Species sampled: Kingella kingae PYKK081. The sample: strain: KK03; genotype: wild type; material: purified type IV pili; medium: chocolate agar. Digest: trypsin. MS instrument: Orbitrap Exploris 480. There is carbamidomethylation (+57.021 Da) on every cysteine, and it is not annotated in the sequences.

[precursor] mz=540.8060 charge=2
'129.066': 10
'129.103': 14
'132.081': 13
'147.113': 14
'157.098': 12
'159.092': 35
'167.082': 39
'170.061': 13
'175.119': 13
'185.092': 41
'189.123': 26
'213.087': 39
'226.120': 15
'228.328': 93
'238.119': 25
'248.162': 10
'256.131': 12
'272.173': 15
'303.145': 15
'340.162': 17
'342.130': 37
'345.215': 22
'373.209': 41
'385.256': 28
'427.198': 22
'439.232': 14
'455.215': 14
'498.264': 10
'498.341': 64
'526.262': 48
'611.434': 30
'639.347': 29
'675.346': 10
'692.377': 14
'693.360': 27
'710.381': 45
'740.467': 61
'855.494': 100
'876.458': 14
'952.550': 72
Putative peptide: GAPDEILLPR
Posterior probability: 99%
Calculated mass: 1079.5975 Da
Explained intensity: 37%
Backbone bonds with an ion: 7 of 9
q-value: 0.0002
Protein: Chemotaxis phosphatase CheX-like domain-containing protein (NCTC10529_00113, A0AAX2J085)
Location: 117-126
Stretches of unproven order: G1-A2, E5-I6
Ion assignments:
mz,ion
855.49,y7
952.55,y8
498.34,y4
740.47,y6
342.13,internal-PDE
385.26,y3
272.17,y2
226.12,b3
455.22,internal-PDEI
175.12,y1
129.07,b2
Apparently also in the isolation window: SPQNVLAPSAV (2+), giving b2 185.09, y2 189.12, y4 373.21, b4 427.20, b5 526.26, b6 639.35, b7 710.38